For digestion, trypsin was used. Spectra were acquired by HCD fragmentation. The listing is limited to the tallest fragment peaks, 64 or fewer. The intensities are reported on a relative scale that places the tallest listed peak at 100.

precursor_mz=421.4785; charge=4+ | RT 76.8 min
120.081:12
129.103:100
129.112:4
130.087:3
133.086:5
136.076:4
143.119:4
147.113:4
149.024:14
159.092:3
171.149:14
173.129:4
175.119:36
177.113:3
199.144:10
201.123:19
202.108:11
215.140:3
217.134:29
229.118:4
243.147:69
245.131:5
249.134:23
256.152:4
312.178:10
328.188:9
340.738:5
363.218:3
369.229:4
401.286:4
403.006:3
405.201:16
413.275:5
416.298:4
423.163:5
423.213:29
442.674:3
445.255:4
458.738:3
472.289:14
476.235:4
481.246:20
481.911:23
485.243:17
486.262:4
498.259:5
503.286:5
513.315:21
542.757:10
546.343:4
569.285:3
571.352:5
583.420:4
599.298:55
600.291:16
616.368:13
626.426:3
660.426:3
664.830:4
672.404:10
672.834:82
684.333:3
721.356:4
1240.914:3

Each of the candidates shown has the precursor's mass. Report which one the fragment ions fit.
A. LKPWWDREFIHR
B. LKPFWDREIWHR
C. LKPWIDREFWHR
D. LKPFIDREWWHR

D, that is, LKPFIDREWWHR. b and y ions matched in the spectrum: 5 for A, 7 for B, 6 for C and 10 for D.

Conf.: near certain
Annotation:
m/z 672.834: y9²⁺
m/z 599.298: y8²⁺
m/z 175.119: y1
m/z 481.246: y10³⁺
m/z 485.243: y6²⁺
m/z 120.081: F immonium
m/z 542.757: y7²⁺
m/z 312.178: y2
m/z 498.259: y3
m/z 129.112: R immonium
m/z 721.356: y10²⁺
m/z 476.235: y6-H2O²⁺
m/z 684.333: y4
m/z 159.092: W immonium